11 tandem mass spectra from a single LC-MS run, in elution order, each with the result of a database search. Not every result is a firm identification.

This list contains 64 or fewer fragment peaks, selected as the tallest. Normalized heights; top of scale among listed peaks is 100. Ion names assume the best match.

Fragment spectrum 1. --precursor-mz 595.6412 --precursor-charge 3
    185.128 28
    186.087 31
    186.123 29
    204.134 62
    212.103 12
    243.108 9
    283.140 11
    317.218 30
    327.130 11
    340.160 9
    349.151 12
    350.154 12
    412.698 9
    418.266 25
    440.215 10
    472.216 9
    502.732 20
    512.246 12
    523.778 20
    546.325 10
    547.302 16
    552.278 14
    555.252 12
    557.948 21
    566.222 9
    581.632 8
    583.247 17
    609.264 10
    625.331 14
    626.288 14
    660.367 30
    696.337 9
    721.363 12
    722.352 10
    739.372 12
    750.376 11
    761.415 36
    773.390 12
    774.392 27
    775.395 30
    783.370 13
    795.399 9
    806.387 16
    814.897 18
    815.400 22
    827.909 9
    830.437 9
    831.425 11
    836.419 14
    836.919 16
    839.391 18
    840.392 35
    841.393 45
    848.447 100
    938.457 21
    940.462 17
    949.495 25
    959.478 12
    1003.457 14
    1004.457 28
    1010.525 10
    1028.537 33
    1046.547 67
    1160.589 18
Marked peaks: [(848.447, "y8"), (1046.547, "y10"), (204.134, "y2"), (761.415, "y7"), (1028.537, "y10-18"), (317.218, "y3"), (660.367, "y6"), (186.123, "y2-18"), (185.128, "b2"), (418.266, "y4"), (949.495, "y9"), (557.948, "y17^3"), (523.778, "y10^2"), (1160.589, "y11"), (836.419, "b9"), (625.331, "b7"), (739.372, "b8"), (721.363, "b8-18"), (212.103, "NP internal"), (327.130, "ATGD[-18.0106] internal"), (283.140, "D[-18.0106]GK internal"), (750.376, "y15^2"), (831.425, "y8-17"), (722.352, "b8-17"), (546.325, "y5"), (440.215, "b5"), (830.437, "y8-18"), (243.108, "NQ internal"), (827.909, "y17-17^2"), (340.160, "GD[-18.0106]GK internal")]
Top hit: LATGD[-18.0106]GKNPTSTNQTLGK - 80%; or other - 20%

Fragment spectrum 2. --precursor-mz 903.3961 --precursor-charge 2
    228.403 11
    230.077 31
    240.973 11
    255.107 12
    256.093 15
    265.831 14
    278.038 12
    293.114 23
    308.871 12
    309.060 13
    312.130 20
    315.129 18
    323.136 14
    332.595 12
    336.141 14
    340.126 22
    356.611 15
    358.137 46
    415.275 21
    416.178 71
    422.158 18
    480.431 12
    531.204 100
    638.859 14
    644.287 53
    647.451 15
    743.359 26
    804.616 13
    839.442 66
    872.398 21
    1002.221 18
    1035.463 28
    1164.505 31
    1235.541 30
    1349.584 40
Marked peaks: [(531.204, "y5"), (416.178, "y4"), (644.287, "y6"), (358.137, "b5"), (1349.584, "y12"), (1164.505, "y10"), (230.077, "b3"), (1235.541, "y11"), (1035.463, "y9"), (743.359, "y7"), (293.114, "EY internal"), (340.126, "b5-18"), (872.398, "y8"), (422.158, "EYE internal"), (315.129, "NAE internal")]
Top hit: GGDGAVNAEYEVIDGD[-18.0106]DK - 45%; or GGDGAVNAEYEVIDGDD[-18.0106]K - 45%
The fragments leave the site open.
Protein match: Chaperone protein DnaK (dnaK, Q8KEP3); Taxon: Chlorobaculum tepidum

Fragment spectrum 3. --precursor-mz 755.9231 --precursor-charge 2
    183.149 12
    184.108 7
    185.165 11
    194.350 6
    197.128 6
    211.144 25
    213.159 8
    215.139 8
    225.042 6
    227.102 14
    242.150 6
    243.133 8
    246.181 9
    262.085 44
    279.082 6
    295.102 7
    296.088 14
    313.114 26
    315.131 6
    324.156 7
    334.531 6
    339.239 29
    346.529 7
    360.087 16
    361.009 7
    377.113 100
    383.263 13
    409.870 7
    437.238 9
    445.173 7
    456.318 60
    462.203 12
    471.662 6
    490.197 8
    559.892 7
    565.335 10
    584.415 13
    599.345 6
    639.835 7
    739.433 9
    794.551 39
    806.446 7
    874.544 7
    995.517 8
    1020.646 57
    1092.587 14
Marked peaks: [(377.113, "b3"), (456.318, "y4"), (1020.646, "y9"), (262.085, "b2"), (794.551, "y7"), (339.239, "PLK internal"), (313.114, "b3-64"), (211.144, "LP internal"), (360.087, "b3-17"), (227.102, "PE internal"), (584.415, "y5"), (183.149, "LP-28 internal"), (462.203, "a4"), (185.165, "LV-28 internal"), (565.335, "PEPLK internal"), (246.181, "y2"), (437.238, "LPEP internal"), (490.197, "b4"), (213.159, "LV internal"), (324.156, "PEP internal")]
Top hit: M[+15.9949]NDLPEPLKPLVK via the M+1 peak - 99%
Bond coverage: 7 of 12; Protein match: ATP synthase subunit alpha (atpA, Q8KAW8); Taxon: Chlorobaculum tepidum

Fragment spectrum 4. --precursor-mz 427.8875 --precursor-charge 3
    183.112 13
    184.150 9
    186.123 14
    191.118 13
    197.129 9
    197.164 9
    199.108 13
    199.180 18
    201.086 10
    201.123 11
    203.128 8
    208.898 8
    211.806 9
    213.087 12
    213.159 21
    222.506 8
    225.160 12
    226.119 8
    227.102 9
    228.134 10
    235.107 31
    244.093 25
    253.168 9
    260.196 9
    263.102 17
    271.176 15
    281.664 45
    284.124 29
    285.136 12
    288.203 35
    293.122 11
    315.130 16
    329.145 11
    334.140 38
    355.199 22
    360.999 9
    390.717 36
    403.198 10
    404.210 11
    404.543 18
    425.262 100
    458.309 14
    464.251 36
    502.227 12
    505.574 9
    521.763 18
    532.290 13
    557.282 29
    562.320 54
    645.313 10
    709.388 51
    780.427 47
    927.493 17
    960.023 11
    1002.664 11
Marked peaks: [(425.262, "y3"), (562.320, "y4"), (709.388, "y5"), (780.427, "y6"), (281.664, "y4^2"), (334.140, "ADF internal"), (464.251, "y7^2"), (390.717, "y6^2"), (288.203, "y2"), (235.107, "DF-28 internal"), (284.124, "PAD internal"), (557.282, "y9^2"), (355.199, "y5^2"), (521.763, "y8^2"), (263.102, "DF internal"), (927.493, "y7"), (271.176, "y2-17"), (285.136, "FH internal"), (502.227, "b5"), (404.210, "y10^3")]
Top hit: APADFAFHHLR - 99%
Bond coverage: 9 of 10; Protein match: NADPH-dependent FMN reductase-like domain-containing protein (CT1462, Q8KCF9); Taxon: Chlorobaculum tepidum

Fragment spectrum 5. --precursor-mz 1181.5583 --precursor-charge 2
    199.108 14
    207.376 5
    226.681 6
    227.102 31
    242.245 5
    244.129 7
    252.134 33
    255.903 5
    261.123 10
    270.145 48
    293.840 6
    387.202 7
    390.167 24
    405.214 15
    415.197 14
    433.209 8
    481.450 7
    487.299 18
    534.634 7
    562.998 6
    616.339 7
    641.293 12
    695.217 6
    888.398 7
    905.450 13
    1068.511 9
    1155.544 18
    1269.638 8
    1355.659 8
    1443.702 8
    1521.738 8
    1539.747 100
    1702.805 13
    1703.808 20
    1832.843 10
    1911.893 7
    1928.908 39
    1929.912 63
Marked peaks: [(1539.747, "y14"), (1929.912, "y17 isotope"), (270.145, "b3"), (1928.908, "y17"), (252.134, "b3-18"), (227.102, "PE internal"), (390.167, "YPE internal"), (1703.808, "y15 isotope"), (487.299, "y4"), (1155.544, "y10"), (405.214, "a4"), (415.197, "b4-18"), (199.108, "PE-28 internal"), (1702.805, "y15"), (905.450, "y8"), (641.293, "b6-18"), (261.123, "YP internal"), (1068.511, "y9"), (433.209, "b4"), (1521.738, "y14-18"), (1355.659, "y12"), (616.339, "y5"), (1911.893, "y17-17")]
Top hit: PATYPEYPSSLSYSAMEAQIR via the M+1 peak - 99%
Bond coverage: 10 of 20; Protein match: Isoleucine--tRNA ligase (ileS, Q8KFL5); Taxon: Chlorobaculum tepidum

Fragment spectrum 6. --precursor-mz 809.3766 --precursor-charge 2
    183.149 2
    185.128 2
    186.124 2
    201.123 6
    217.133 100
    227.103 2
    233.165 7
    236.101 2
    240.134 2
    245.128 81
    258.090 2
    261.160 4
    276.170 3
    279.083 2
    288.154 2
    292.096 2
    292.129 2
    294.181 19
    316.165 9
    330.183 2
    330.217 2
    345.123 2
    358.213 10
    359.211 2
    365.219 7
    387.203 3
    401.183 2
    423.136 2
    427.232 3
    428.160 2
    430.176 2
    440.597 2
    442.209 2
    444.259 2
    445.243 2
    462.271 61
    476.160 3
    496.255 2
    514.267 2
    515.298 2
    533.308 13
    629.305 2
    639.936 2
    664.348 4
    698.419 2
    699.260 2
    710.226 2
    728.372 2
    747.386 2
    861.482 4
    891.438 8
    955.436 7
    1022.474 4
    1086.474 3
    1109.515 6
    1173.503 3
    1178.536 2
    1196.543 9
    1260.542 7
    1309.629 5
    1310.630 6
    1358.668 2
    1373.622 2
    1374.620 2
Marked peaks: [(217.133, "a2"), (245.128, "b2"), (462.271, "y4"), (294.181, "y2"), (533.308, "y5"), (358.213, "b3"), (1196.543, "y12-64"), (316.165, "PAF internal"), (891.438, "y9-64"), (1260.542, "y12"), (365.219, "y3"), (233.165, "FI-28 internal"), (955.436, "y9"), (1310.630, "y13-64 isotope"), (1109.515, "y11-64"), (201.123, "IS internal"), (1309.629, "y13-64"), (1022.474, "y10-64"), (664.348, "y6"), (261.160, "FI internal"), (427.232, "b4-18"), (276.170, "y2-18"), (1086.474, "y10"), (1173.503, "y11"), (387.203, "APAF internal"), (747.386, "y7-64"), (240.134, "APA internal"), (1374.620, "y13 isotope"), (444.259, "y4-18"), (423.136, "MGSM[+15.9949] internal"), (279.083, "M[+15.9949]M internal"), (292.096, "GSM[+15.9949] internal"), (1373.622, "y13"), (445.243, "b4"), (514.267, "b5-18"), (330.217, "a3"), (288.154, "ISS internal")]
Top hit: PFISSMGSM[+15.9949]MAPAFK - 95%
Bond coverage: 10 of 14; Protein match: Heat shock protein, Hsp20 family (CT1970, Q8KB28); Taxon: Chlorobaculum tepidum

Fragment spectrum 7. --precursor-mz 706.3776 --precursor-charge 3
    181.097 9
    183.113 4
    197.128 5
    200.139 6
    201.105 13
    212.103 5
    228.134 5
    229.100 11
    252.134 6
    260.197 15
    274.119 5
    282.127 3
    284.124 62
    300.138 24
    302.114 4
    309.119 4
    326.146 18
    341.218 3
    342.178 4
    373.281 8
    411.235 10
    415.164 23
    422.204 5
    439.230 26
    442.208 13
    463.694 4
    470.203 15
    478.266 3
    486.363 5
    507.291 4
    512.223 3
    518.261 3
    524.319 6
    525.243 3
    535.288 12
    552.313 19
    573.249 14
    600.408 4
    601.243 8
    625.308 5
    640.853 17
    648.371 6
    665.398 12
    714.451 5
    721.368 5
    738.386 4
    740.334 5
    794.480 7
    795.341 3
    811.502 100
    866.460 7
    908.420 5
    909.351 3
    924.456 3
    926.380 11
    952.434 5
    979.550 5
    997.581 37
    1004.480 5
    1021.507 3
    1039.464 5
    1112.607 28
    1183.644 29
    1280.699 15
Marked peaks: [(260.197, "y2"), (866.460, "y7"), (200.139, "a2"), (228.134, "b2"), (979.550, "y8"), (1021.507, "b8-18")]
Top hit: LNKYYQ[+0.9840]EVVLTEQTFIK - 20%; or LN[+0.9840]KYYQEVVLTEQTFIK - 5%; or other - 75%

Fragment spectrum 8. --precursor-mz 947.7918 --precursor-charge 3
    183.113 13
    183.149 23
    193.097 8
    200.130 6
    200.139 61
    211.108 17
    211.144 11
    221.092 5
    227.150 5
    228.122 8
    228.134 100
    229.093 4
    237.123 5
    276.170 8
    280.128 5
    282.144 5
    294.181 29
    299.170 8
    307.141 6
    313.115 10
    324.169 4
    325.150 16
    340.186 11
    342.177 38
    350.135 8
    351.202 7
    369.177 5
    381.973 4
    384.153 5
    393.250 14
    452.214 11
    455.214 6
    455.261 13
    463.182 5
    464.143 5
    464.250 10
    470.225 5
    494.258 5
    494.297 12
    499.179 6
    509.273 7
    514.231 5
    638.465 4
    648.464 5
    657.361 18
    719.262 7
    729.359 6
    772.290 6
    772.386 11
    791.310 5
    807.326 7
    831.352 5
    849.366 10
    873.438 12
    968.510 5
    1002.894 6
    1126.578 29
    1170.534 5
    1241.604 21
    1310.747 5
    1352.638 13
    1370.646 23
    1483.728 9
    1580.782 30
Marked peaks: [(228.134, "b2"), (200.139, "a2"), (342.177, "b3"), (1580.782, "y14"), (1126.578, "y10"), (294.181, "y2"), (1370.646, "y12"), (183.149, "PL-28 internal"), (1241.604, "y11"), (657.361, "y5"), (211.108, "b2-17"), (325.150, "b3-17"), (393.250, "y3"), (455.261, "b4"), (1352.638, "y12-18"), (873.438, "y7"), (494.297, "y4"), (772.386, "y6"), (340.186, "PLE internal"), (211.144, "PL internal"), (1483.728, "y13"), (350.135, "YGE internal"), (276.170, "y2-18"), (193.097, "GY-28 internal"), (299.170, "NLA internal"), (509.273, "b5-17"), (455.214, "PLED internal"), (729.359, "b7-17"), (369.177, "DGT[-18.0106]L internal"), (968.510, "y8-18"), (221.092, "GY internal"), (324.169, "b3-18"), (229.093, "NN internal")]
Top hit: NLNLAGYGETNNPLEDGT[-18.0106]LTDYTVFK - 60%; or NLNLAGYGETNNPLEDGTLT[-18.0106]DYTVFK - 20%; or other - 20%
The fragments leave the site open.

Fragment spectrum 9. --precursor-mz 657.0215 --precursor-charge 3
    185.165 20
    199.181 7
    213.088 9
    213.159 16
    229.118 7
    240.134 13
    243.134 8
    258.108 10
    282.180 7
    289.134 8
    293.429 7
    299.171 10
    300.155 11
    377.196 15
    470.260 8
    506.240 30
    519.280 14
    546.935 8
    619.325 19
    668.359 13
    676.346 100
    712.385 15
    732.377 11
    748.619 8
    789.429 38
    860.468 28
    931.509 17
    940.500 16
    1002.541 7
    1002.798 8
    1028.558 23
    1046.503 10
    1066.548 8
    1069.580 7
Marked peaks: [(676.346, "y6"), (789.429, "y7"), (506.240, "y4"), (860.468, "y8"), (1028.558, "y10"), (185.165, "a2"), (619.325, "y5"), (931.509, "y9"), (940.500, "b9"), (213.159, "b2"), (377.196, "y3"), (712.385, "b7"), (240.134, "PAA internal"), (300.155, "VAE internal"), (258.108, "AEG internal"), (213.088, "DP internal"), (289.134, "y2-17"), (243.134, "IE internal"), (470.260, "b5"), (229.118, "ID internal")]
Top hit: LVAEGIEIDPAALGLEAMR via the M+1 peak - 99%
Bond coverage: 11 of 18; Protein match: Uncharacterized protein (CT2147, Q8KAK9); Taxon: Chlorobaculum tepidum

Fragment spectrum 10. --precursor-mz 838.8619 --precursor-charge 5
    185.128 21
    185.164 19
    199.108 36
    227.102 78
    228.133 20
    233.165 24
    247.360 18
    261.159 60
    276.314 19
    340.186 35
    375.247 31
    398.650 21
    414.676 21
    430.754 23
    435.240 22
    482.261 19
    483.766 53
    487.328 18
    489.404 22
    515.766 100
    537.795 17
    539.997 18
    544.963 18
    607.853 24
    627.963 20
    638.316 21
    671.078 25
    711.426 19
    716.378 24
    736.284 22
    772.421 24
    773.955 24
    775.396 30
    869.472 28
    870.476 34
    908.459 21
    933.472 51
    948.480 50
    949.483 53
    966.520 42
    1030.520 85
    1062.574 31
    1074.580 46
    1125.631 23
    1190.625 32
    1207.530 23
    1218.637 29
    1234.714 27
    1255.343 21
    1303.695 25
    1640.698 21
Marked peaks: [(515.766, "y9^2"), (1030.520, "y9"), (483.766, "y9-64^2"), (933.472, "y8"), (1074.580, "b9"), (966.520, "y9-64"), (340.186, "PEI internal"), (870.476, "y8-64 isotope"), (869.472, "y8-64"), (772.421, "y7-64"), (185.128, "b2"), (638.316, "PPSVQE internal"), (537.795, "b9^2")]
Top hit: AIKQVYEELLASGAIKPKPEIDEALLPELPPSVQEVM[+15.9949]K via the M+1 peak - 60%; or other - 40%

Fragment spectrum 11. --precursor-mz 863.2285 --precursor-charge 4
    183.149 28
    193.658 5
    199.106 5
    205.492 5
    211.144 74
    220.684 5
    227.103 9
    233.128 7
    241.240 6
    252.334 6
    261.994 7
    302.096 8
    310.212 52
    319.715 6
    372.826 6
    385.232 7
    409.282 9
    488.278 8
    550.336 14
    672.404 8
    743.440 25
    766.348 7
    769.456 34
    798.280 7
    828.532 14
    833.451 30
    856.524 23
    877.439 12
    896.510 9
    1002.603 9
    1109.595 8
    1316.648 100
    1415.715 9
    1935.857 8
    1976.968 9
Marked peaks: [(833.451, "y7"), (743.440, "b7"), (856.524, "b8"), (828.532, "a8"), (550.336, "y4"), (1109.595, "y9"), (672.404, "b6")]
Top hit: RTLVTTALPYANGPVHLGHLAGVYLPADIYVR via the M+2 peak - 50%; or RTLVTTALPYAN[+0.9840]GPVHLGHLAGVYLPADIYVR via the M+1 peak - 10%; or other - 40%
Deamidation and a 13C precursor both add about 1 Da.

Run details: Taxonomy: Chlorobaculum tepidum TLS. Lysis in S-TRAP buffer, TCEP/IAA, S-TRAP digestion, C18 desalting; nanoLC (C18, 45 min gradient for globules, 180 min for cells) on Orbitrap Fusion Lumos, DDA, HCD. Experimental condition: material: whole cell lysate; time: 40 hours post incubation. The protease used was trypsin. Dissociation method: HCD.